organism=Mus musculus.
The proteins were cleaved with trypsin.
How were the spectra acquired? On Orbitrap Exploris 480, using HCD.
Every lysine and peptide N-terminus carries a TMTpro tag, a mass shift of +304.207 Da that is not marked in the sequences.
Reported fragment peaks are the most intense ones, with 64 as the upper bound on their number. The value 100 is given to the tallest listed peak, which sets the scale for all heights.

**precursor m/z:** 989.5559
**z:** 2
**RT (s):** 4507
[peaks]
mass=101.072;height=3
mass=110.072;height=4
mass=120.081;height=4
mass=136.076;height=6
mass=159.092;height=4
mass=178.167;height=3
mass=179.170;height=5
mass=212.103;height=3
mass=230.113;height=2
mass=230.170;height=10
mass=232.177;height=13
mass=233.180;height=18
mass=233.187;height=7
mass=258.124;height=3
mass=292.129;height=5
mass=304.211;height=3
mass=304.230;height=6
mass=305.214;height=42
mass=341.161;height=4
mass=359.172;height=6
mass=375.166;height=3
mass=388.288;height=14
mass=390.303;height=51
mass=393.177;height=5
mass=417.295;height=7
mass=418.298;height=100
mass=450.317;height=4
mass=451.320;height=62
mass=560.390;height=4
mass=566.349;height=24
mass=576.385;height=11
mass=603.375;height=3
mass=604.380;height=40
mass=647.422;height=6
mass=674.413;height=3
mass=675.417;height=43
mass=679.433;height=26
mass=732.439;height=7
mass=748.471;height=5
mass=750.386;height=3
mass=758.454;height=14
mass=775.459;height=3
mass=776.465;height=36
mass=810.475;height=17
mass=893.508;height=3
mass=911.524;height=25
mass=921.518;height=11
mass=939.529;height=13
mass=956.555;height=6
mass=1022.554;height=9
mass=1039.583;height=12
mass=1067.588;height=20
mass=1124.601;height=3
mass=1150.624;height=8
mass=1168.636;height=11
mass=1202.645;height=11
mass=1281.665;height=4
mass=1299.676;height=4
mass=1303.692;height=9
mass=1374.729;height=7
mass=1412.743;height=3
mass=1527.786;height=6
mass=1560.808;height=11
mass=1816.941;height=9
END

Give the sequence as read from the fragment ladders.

The neutral mass of the precursor (m/z 989.5559, 2+) is 1977.097 Da.

With water plus a proton (19.018) as the starting point, the y ladder from the C-terminus reads:
y1 451.320: +432.302 = K(+304.21)
y2 566.349: +115.029 = D
y3 679.433: +113.084 = L/I
y4 810.475: +131.042 = M
y5 911.524: +101.049 = T
y6 1039.583: +128.059 = Q
y7 1202.645: +163.062 = Y
y8 1303.692: +101.047 = T
y9 1374.729: +71.037 = A
y10 1560.808: +186.079 = W
MH+ - last y ion: 417.30 = L/I with the terminal +304.21

b ladder (N-terminus first), start = proton (1.007):
b1 418.298: +417.291 = L/I with the terminal +304.21
b2 604.380: +186.082 = W
b3 675.417: +71.037 = A
b4 776.465: +101.048 = T
b5 939.529: +163.064 = Y
b6 1067.588: +128.059 = Q
b7 1168.636: +101.048 = T
b8 1299.676: +131.040 = M
b10 1527.786: +228.110 = maybe D + L/I, or E + V, or M + P; order not shown
MH+ - H2O - last b ion: 432.31 = K(+304.21)

The spectrum matches IWATYQTMLDK, whose calculated mass is 1977.089 Da. These steps cannot tell L from I.

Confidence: secure
Annotation: 451.320 (y1); 566.349 (y2); 679.433 (y3); 810.475 (y4); 911.524 (y5); 1039.583 (y6); 1202.645 (y7); 1303.692 (y8); 1374.729 (y9); 1560.808 (y10); 418.298 (b1); 604.380 (b2); 675.417 (b3); 776.465 (b4); 939.529 (b5); 1067.588 (b6); 1168.636 (b7); 1299.676 (b8); 1527.786 (b10); 893.508 (y5-H2O); 1022.554 (y6-NH3); 758.454 (b4-H2O); 921.518 (b5-H2O); 1150.624 (b7-H2O); 1281.665 (b8-H2O); 390.303 (a1); 576.385 (a2); 647.422 (a3); 748.471 (a4); 212.103 (int. QT-H2O); 230.113 (int. QT); 258.124 (int. WA); 292.129 (int. YQ); 341.161 (int. WAT-H2O); 359.172 (int. WAT); 375.166 (int. TYQ-H2O); 393.177 (int. TYQ); 101.072 (Q immonium); 136.076 (Y immonium); 159.092 (W immonium); 305.214 (whole tag)